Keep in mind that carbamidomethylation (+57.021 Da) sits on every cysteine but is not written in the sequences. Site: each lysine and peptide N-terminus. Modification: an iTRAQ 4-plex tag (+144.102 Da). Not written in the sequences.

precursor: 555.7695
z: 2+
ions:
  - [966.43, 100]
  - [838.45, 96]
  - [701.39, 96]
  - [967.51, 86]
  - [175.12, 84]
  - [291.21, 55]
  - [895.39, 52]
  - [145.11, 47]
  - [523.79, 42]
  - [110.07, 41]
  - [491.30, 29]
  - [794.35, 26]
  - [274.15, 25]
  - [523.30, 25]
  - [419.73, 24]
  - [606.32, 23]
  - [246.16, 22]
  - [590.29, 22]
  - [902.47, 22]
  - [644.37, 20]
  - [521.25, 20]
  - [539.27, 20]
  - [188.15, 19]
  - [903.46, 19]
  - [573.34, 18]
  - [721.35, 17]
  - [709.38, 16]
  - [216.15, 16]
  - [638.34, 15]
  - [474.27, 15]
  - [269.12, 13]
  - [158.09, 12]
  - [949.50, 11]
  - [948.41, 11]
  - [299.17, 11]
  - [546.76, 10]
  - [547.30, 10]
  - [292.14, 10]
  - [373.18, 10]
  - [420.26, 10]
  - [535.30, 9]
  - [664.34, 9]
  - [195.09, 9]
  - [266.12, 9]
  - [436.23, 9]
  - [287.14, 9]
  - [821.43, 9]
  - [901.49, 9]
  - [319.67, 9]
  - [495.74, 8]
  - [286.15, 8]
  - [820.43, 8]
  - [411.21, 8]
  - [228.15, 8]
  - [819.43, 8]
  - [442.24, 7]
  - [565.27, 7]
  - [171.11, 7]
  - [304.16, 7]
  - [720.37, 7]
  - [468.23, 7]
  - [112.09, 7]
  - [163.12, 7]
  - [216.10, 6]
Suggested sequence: ATGSEMSQR, 0.99
PTMs: only the fixed ones | Calculated mass: 1109.5257 Da | Cleavages seen: 4 of 8 | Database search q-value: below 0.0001 | Protein match: Desmoplakin (Dsp, E9Q557) | Taxon: Mus musculus | Precursor neutral mass: 1109.524 Da
Peak labels:
| m/z | ion |
|---|---|
| 175.12 | y_1 |
| 895.39 | y_8 |
| 145.11 | tag ion |
| 794.35 | y_7 |
| 590.29 | b_5 |
| 521.25 | y_4 |
| 188.15 | a_1 |
| 216.15 | b_1 |
| 158.09 | y_1-NH3 |
| 546.76 | prec-H2O²⁺ |
| 373.18 | y_3-NH3 |
| 286.15 | y_2-NH3 |
| 112.09 | imm R-NH3 |

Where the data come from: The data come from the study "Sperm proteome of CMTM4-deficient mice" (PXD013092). Origin (species): Mus musculus. The protein sample was treated with trypsin for digestion. Instrument = Q Exactive.